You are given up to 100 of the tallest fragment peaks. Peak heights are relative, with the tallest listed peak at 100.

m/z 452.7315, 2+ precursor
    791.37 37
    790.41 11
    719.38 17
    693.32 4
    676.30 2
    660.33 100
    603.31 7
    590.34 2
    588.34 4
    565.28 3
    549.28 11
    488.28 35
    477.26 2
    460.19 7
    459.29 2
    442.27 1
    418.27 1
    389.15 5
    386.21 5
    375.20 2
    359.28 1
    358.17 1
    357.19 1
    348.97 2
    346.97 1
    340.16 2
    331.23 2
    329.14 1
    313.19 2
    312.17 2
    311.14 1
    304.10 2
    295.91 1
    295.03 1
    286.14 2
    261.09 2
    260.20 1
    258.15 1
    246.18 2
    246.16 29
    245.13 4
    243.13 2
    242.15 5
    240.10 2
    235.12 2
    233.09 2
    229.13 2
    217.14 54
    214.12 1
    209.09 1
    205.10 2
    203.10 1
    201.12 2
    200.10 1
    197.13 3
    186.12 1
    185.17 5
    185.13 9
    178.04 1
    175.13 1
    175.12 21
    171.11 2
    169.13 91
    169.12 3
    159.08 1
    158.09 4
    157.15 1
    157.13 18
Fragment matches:
175.12 → y1
246.16 → y2
375.20 → y3
488.28 → y4
603.31 → y5
660.33 → y6
791.37 → y7
245.13 → b2
158.09 → y1-NH3
229.13 → y2-NH3
357.19 → y3-H2O
358.17 → y3-NH3
217.14 → a2
243.13 → LE internal
286.14 → GDL internal
304.10 → MGD internal
Likeliest peptide: LMGDLEAR (prob. 99%)
Modified residues: none
Molecular formula: C37H65N11O13S
Monoisotopic mass: 903.4484 Da
Matched intensity: 54%
Backbone bonds with an ion: 7 of 7
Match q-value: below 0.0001
Protein's organism: Pseudomonas aeruginosa
Measured neutral mass: 903.448 Da

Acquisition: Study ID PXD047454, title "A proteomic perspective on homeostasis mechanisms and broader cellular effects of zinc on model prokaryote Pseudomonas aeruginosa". The sample derives from Pseudomonas aeruginosa PAO1. Experimental condition: material: cells; medium: M9 minimal medium; time: 16 h (mid-log phase). Protease for the digest: trypsin. Run on Q Exactive.